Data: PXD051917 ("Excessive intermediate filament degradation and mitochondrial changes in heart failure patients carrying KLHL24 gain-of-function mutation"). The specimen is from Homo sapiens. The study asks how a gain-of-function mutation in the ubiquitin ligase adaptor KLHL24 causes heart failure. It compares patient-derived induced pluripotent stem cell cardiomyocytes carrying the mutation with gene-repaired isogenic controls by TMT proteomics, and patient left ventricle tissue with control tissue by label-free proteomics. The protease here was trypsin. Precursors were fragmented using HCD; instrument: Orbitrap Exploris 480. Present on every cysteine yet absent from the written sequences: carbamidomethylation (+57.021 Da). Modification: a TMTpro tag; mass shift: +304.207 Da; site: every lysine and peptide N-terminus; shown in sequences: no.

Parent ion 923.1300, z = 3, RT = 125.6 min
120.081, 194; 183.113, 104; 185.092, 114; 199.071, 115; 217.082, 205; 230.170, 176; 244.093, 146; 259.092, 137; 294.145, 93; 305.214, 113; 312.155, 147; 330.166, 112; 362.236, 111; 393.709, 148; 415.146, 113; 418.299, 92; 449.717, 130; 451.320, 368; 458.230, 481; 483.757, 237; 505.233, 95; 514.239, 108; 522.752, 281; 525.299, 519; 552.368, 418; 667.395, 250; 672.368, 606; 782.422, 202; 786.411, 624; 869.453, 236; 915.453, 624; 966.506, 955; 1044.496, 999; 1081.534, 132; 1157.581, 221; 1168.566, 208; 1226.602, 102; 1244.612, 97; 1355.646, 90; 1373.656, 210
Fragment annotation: Imm-F at 120.081; internal-PS at 185.092; internal-SE-18 at 199.071; internal-SE at 217.082; internal-NE at 244.093; internal-EE at 259.092; intact tag at 305.214; internal-ELS-18 at 312.155; internal-ELS at 330.166; b1 at 362.236; internal-DPSD at 415.146; y1 at 451.320; y6(2+) at 483.757; b2 at 525.299; y2 at 552.368; y3 at 667.395; b3 at 672.368; y4 at 782.422; b4 at 786.411; y5 at 869.453; b5 at 915.453; y6 at 966.506; b6 at 1044.496; y7 at 1081.534; b7 at 1157.581; y8 at 1168.566; b8-18 at 1226.602; b8 at 1244.612; b9-18 at 1355.646; b9 at 1373.656
Sequence: GYFNEELSEILSDPSDDTK (confident)
Modified residues: only the fixed ones; Precursor error: -1.8 ppm; Intensity explained: 83%; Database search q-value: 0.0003; Organism: Homo sapiens